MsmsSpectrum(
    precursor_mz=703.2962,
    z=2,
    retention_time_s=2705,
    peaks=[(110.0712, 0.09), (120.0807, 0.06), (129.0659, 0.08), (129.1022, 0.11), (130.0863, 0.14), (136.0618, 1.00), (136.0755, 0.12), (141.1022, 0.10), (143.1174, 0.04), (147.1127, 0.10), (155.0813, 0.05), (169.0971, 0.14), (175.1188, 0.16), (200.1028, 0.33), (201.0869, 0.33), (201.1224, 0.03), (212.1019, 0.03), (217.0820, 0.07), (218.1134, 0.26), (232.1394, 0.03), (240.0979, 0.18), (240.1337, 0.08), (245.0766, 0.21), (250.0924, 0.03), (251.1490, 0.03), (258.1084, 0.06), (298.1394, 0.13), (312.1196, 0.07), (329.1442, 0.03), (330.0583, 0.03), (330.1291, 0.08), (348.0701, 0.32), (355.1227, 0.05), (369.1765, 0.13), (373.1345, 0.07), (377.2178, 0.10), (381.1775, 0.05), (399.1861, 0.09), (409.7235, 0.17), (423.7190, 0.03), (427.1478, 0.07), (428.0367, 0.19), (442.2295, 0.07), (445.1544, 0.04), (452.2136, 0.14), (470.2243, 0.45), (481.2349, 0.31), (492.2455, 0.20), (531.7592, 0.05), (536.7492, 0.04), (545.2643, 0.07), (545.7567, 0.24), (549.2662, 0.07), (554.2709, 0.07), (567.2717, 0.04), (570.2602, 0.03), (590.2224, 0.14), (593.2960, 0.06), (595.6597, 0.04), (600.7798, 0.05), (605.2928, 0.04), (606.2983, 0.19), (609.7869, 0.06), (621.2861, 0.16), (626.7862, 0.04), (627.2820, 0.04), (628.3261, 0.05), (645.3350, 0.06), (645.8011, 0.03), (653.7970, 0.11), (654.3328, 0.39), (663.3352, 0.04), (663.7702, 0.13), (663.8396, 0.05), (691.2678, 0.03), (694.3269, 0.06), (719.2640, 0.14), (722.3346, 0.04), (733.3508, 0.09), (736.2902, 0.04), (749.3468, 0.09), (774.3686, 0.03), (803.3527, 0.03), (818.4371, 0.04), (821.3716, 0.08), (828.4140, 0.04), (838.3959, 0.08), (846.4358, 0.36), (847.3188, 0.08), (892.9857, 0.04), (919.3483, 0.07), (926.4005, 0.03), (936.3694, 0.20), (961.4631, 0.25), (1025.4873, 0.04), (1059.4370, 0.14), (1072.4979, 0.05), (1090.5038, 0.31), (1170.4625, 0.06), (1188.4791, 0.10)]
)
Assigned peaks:
| m/z | ion |
|---|---|
| 218.1134 | y2 |
| 936.3694 | y8 |
| 169.0971 | b2 |
| 240.1337 | b3 |
| 369.1765 | b4 |
| 470.2243 | b5 |
| 567.2717 | b6 |
| 1059.4370 | b10 |
| 1188.4791 | b11 |
| 200.1028 | y2-H2O |
| 201.0869 | y2-NH3 |
| 329.1442 | y3-H2O |
| 330.1291 | y3-NH3 |
| 445.1544 | y4-NH3 |
| 838.3959 | y8-H3PO4 |
| 919.3483 | y8-NH3 |
| 452.2136 | b5-H2O |
| 549.2662 | b6-H2O |
| 733.3508 | b8-H3PO4 |
| 846.4358 | b9-H3PO4 |
| 926.4005 | b9-H2O |
| 961.4631 | b10-H3PO4 |
| 1090.5038 | b11-H3PO4 |
| 1170.4625 | b11-H2O |
| 141.1022 | a2 |
| 442.2295 | a5 |
| 298.1394 | int. PAE |
| 355.1227 | int. DEQ-H2O |
| 373.1345 | int. DEQ |
| 399.1861 | int. PAET |
| 590.2224 | int. PPS[+79.9663]ID |
| 593.2960 | int. PAETPP |
| 719.2640 | int. PPS[+79.9663]IDE |
Likeliest peptide: APAETPPS[+79.9663]IDEQA
Confidence: fairly confident
Modified residues: phosphorylation on S8; Explained intensity: 41%; Bonds covered: 7 of 12; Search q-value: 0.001; Protein's organism: Pseudomonas aeruginosa; Precursor neutral mass: 1404.578 Da; Order not fixed by the main ion series: A1-P2, P7-D10, Q12-A13

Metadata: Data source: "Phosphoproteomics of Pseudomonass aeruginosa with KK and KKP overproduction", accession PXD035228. The sample originates from Pseudomonas aeruginosa PAO1. The enzyme used for digestion was trypsin. Fragmentation by HCD; spectra measured on Q Exactive HF.